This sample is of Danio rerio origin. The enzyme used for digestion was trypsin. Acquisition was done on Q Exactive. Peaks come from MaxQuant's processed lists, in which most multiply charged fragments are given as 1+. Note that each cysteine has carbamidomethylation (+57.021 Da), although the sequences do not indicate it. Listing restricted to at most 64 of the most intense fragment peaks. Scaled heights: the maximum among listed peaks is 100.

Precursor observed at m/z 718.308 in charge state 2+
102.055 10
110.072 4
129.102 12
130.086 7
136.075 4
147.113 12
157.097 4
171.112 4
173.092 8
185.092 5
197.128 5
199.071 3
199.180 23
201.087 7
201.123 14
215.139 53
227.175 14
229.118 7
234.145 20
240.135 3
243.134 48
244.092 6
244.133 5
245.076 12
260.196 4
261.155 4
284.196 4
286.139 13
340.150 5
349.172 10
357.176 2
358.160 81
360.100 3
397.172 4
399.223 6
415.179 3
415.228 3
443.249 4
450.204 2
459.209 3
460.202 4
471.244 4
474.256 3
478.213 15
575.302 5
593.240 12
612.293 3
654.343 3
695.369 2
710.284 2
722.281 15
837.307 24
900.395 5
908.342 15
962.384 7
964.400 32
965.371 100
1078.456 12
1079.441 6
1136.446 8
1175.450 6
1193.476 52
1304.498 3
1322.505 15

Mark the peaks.
immonium E = 102.06; y1-H2O = 129.10; y1-NH3 = 130.09; y1 = 147.11; LG internal = 171.11; DL-CO internal = 201.12; a2 = 215.14; DL internal = 229.12; y2 = 234.15; b2 = 243.13; GAD internal = 244.09; ED internal = 245.08; DLG internal = 286.14; b3-H2O = 340.15; y3 = 349.17; DLGA internal = 357.18; b3 = 358.16; EDLG internal = 415.18; a4 = 443.25; y4-H2O = 460.20; b4 = 471.24; y4 = 478.21; y5 = 593.24; y6 = 722.28; y7 = 837.31; y8 = 908.34; y9 = 965.37; y10 = 1078.46; y11 = 1193.48; y12-H2O = 1304.50; y12 = 1322.51

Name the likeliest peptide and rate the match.
IEDLGADEDEDSK - 0.99

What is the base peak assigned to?
Ion y9 is the peak at m/z 965.371: the last 9 residues (GADEDEDSK), charge 1+.

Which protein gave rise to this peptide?
Heat shock protein HSP 90-alpha 1 (hsp90a.1, Q90474), residues 251 to 263.